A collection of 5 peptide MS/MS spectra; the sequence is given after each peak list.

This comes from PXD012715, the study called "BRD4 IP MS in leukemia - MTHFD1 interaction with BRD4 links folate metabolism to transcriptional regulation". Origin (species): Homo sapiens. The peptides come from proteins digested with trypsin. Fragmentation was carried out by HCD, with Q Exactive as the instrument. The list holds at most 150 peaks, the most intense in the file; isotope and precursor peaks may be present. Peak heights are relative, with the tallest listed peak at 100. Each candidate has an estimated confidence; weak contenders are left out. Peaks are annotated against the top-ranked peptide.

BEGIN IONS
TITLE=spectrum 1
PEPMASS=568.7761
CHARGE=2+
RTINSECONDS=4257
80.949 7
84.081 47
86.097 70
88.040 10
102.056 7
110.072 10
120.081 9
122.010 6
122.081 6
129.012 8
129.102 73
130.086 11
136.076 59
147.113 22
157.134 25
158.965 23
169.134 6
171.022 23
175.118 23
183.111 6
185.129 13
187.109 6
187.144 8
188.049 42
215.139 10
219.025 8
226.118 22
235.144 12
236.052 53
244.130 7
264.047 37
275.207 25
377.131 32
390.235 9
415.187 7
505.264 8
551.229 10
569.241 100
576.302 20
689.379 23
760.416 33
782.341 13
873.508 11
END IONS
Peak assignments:
147.113  y1 +K
275.207  y2 +K
390.235  y3 +D
505.264  y4 +D
576.302  y5 +A
689.379  y6 +L
760.416  y7 +A
873.508  y8 +L
264.047  b2 +NC(+45.99)
377.131  b3 +L
129.102  y1-H2O
130.086  y1-NH3
236.052  a2
157.134  internal-LA-CO
185.129  internal-LA
244.130  internal-DK
84.081  imm K-NH3
86.097  imm L/I
88.040  imm D
Ranking:
  NC(+45.99)LALADDKK [99%]
Modifications: methylthio (MMTS) blocking on C2 | Backbone bonds with an ion: 8 of 9 | Protein match: Core histone macro-H2A.1 (MACROH2A1, O75367) | Order taken from the database: N1-C2

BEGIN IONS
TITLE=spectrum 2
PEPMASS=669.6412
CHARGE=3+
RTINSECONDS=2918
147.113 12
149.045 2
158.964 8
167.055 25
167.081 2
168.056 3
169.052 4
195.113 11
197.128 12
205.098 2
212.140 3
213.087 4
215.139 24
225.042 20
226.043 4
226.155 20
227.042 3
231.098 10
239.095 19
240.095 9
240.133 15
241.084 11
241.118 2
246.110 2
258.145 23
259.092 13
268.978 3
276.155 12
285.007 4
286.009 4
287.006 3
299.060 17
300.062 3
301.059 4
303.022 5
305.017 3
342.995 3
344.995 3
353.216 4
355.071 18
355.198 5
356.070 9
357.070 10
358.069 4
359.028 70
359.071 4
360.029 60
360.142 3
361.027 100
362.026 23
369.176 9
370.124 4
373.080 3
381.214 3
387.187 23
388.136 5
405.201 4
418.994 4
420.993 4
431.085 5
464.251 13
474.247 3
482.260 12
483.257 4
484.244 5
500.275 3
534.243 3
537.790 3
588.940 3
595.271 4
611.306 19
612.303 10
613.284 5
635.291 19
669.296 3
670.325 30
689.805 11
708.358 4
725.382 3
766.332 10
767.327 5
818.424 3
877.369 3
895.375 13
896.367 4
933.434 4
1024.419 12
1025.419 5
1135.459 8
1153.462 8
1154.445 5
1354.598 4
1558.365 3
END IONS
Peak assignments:
147.113  y1 +K
276.155  y2 +E
405.201  y3 +E
534.243  y4 +E
635.291  y5 +T
766.332  y6 +M
895.375  y7 +E
1024.419  y8 +E
1153.462  y9 +E
689.805  y11++ +PK
500.275  b4
258.145  y2-H2O
387.187  y3-H2O
877.369  y7-H2O
1135.459  y9-H2O
353.216  b3-H2O
482.260  b4-H2O
611.306  b5-H2O
708.358  b6-H2O
483.257  b8-H2O++
215.139  a2
355.198  internal-EPK
360.142  internal-TEE
370.124  internal-EEE-H2O
388.136  internal-EEE
484.244  internal-KEEP
613.284  internal-PKEEE
1025.419  y8 isotope
Ranking:
  EIKEEPKEEEMTEEEK [99%]
Modifications: none | Backbone bonds with an ion: 11 of 15 | Protein match: Transcription elongation regulator 1 (TCERG1, O14776) | Order taken from the database: E1-E4, P6-K7

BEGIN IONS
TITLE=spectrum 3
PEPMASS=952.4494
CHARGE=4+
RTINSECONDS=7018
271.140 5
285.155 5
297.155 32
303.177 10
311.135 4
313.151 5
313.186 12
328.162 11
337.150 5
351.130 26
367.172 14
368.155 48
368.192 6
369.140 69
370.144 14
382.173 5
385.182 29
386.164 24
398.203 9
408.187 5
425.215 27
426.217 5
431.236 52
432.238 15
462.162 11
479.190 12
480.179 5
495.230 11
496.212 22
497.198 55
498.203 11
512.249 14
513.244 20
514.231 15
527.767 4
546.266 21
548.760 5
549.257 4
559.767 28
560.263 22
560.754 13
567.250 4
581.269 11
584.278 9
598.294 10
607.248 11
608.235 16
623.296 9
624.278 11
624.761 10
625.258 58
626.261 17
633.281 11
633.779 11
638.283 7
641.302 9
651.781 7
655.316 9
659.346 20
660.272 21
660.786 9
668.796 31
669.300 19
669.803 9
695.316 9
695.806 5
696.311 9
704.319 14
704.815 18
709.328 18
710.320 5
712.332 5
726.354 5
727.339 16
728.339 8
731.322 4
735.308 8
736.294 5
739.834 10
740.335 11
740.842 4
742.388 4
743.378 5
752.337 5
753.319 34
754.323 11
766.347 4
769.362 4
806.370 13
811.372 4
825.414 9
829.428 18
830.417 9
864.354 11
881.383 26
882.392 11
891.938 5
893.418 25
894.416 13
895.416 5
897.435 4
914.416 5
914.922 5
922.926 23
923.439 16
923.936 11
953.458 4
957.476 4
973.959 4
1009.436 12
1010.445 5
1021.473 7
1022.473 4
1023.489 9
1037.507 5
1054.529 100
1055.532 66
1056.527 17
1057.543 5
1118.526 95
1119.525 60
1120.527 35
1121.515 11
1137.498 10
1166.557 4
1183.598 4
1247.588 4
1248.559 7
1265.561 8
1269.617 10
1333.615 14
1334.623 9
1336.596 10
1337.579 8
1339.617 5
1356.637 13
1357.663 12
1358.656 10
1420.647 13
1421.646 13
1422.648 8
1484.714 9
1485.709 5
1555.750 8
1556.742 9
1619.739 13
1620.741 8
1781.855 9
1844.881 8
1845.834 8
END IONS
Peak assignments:
303.177  y2 +QR
431.236  y3 +Q
546.266  y4 +D
659.346  y5 +L
806.370  y6 +M(+15.99)
893.418  y7 +S
1021.473  y8 +Q
1118.526  y9 +P
559.767  y9++
1333.615  y11 +SQ
1420.647  y12 +S
1619.739  y14 +AQ
1844.881  y16 +PQ
922.926  y16++
369.140  b3 +(-17.03)-QEQ
497.198  b4 +Q
625.258  b5 +Q
753.319  b6 +Q
881.383  b7 +Q
1009.436  b8 +Q
1137.498  b9 +Q
1265.561  b10 +Q
1336.596  b11 +A
742.388  y6-CH4SO
957.476  y8-CH4SO
1054.529  y9-CH4SO
527.767  y9-CH4SO++
1269.617  y11-CH4SO
1484.714  y13-CH4SO
766.347  y13-NH3++
1555.750  y14-CH4SO
914.416  y16-NH3++
351.130  b3-H2O
479.190  b4-H2O
480.179  b4-NH3
607.248  b5-H2O
608.235  b5-NH3
735.308  b6-H2O
736.294  b6-NH3
864.354  b7-NH3
271.140  internal-QAA
285.155  internal-AAAA
297.155  internal-PQA
313.151  internal-SQP
313.186  internal-AAAV
328.162  internal-QQA
385.182  internal-QQQ
398.203  internal-ATPQ
425.215  internal-PQAQ
512.249  internal-PQAQS
513.244  internal-QQQQ
370.144  b3 isotope
426.217  internal-PQAQ isotope
432.238  y3 isotope
498.203  b4 isotope
560.263  y9++ isotope
626.261  b5 isotope
754.323  b6 isotope
882.392  b7 isotope
894.416  y7 isotope
895.416  y7 2nd isotope
914.922  y16-NH3++ isotope
1010.445  b8 isotope
1022.473  y8 isotope
1055.532  y9-CH4SO isotope
1056.527  y9-CH4SO 2nd isotope
1119.525  y9 isotope
1120.527  y9 2nd isotope
1334.623  y11 isotope
1421.646  y12 isotope
1422.648  y12 2nd isotope
1485.709  y13-CH4SO isotope
1556.742  y14-CH4SO isotope
1620.741  y14 isotope
Ranking:
  (-17.03)-QEQQQQQQQQAAAVAAAATPQAQSSQPQSM(+15.99)LDQQR [99%]
Modifications: cyclisation to pyroglutamate on the N-terminus and oxidation on M30 | Backbone bonds with an ion: 21 of 34 | Protein match: Bromodomain-containing protein 4 (BRD4, O60885) | Order taken from the database: Q1-Q3, A12-T19, P20-Q21, A22-Q23, S25-Q26, Q34-R35

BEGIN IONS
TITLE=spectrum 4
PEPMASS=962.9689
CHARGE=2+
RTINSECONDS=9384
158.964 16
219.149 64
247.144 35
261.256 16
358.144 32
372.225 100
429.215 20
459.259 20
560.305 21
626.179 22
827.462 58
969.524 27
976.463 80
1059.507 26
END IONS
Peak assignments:
372.225  y4
459.259  y5 +S
560.305  y6 +T
827.462  y9 +PGL
976.463  y10 +C(+45.99)
247.144  b2 +FV
219.149  a2
Ranking:
  FVLSGANIM(+15.99)C(+45.99)PGLTSPGAK [90%]
Modifications: oxidation on M9 and methylthio (MMTS) blocking on C10 | Backbone bonds with an ion: 6 of 18 | Order taken from the database: F1-V2, L3-M9, P11-L13, P16-K19

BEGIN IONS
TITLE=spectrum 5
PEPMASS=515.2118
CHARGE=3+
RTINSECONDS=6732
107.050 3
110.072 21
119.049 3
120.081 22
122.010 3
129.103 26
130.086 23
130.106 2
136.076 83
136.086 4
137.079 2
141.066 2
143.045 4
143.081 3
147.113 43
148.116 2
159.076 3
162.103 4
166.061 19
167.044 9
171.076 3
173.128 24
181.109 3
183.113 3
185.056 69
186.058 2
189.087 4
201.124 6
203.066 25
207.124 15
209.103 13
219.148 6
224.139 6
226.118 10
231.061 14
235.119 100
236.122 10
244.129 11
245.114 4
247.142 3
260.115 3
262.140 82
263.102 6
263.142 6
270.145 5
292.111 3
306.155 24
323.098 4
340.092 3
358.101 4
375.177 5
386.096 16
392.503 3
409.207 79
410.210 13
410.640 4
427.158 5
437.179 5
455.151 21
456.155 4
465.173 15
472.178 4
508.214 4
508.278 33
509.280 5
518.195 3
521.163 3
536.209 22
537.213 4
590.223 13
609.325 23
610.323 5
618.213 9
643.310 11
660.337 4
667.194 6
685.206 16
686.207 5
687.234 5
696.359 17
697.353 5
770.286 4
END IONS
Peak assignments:
147.113  y1 +K
262.140  y2 +D
409.207  y3 +F
508.278  y4 +V
609.325  y5 +T
696.359  y6 +S
231.061  b2 +DD
465.173  b4 +PH
536.209  b5 +A
685.206  b6 +C(+45.99)
129.103  y1-H2O
130.086  y1-NH3
244.129  y2-H2O
245.114  y2-NH3
518.195  b5-H2O
667.194  b6-H2O
203.066  a2
437.179  a4
508.214  a5
171.076  internal-ST-H2O
173.128  internal-TV-CO
181.109  internal-HA-CO
183.113  internal-TV-H2O
189.087  internal-ST
201.124  internal-TV
207.124  internal-PH-CO
209.103  internal-HA
219.148  internal-VF-CO
235.119  internal-PH
247.142  internal-VF
263.102  internal-FD
306.155  internal-PHA
358.101  internal-HAC(+45.99)
455.151  internal-PHAC(+45.99)
521.163  internal-HAC(+45.99)Y
618.213  internal-PHAC(+45.99)Y
110.072  imm H
120.081  imm F
136.076  imm Y
130.106  y1-H2O isotope
137.079  imm Y isotope
148.116  y1 isotope
236.122  internal-PH isotope
263.142  y2 isotope
410.210  y3 isotope
456.155  internal-PHAC(+45.99) isotope
509.280  y4 isotope
537.213  b5 isotope
610.323  y5 isotope
686.207  b6 isotope
Ranking:
  DDPHAC(+45.99)YSTVFDK [99%]
Modifications: methylthio (MMTS) blocking on C6 | Backbone bonds with an ion: 10 of 12 | Protein match: Albumin (ALB, P02769) | Order taken from the database: P3-H4